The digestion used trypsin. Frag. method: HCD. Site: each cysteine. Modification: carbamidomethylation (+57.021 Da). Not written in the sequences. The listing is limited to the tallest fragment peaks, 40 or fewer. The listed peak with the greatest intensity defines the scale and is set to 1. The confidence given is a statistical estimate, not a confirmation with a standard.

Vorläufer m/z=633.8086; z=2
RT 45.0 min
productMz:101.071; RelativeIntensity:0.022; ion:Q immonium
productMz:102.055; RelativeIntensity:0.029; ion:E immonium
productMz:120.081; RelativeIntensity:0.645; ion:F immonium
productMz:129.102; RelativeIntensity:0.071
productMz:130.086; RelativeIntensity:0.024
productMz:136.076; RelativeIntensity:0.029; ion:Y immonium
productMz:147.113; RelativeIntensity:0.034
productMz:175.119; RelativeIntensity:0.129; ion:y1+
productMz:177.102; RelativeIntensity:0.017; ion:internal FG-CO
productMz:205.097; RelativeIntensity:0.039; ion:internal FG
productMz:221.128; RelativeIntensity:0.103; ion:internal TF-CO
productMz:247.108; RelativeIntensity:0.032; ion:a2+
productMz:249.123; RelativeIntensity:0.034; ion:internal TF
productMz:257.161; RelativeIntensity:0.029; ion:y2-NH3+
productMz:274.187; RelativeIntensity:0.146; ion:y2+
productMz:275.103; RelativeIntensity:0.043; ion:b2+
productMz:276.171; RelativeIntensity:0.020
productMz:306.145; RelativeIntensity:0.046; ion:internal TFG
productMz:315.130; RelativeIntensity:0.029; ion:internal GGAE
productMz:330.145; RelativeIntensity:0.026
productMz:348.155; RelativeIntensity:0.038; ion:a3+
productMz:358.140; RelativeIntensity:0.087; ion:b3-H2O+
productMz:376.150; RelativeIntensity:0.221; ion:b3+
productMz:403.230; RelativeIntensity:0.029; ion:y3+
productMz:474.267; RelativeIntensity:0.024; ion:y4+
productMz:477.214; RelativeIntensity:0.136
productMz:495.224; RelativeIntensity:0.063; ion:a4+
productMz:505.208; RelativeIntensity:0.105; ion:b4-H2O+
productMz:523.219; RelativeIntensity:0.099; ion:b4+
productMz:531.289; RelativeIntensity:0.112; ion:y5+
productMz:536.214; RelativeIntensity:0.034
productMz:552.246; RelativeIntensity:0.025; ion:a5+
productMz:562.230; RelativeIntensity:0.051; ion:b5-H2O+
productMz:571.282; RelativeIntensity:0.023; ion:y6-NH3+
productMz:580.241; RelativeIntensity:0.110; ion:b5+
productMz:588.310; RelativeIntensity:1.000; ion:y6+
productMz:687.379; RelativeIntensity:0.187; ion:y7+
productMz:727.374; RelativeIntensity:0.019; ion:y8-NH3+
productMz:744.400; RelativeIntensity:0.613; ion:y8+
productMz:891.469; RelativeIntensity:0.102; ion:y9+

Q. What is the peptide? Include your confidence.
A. (pyro)-QYTFGVGGAEVR
Conf.: 0.99
Not ruled out: n/a

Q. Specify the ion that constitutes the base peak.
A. Ion y6+ is the peak at m/z 588.310: the last 6 residues (GGAEVR), charge 1+.

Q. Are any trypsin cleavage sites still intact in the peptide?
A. It has none.

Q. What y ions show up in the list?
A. y1, y2, y3, y4, y5, y6, y7, y8 and y9.

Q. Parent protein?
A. C-reactive protein (Crp, P14847), residues 91 to 102.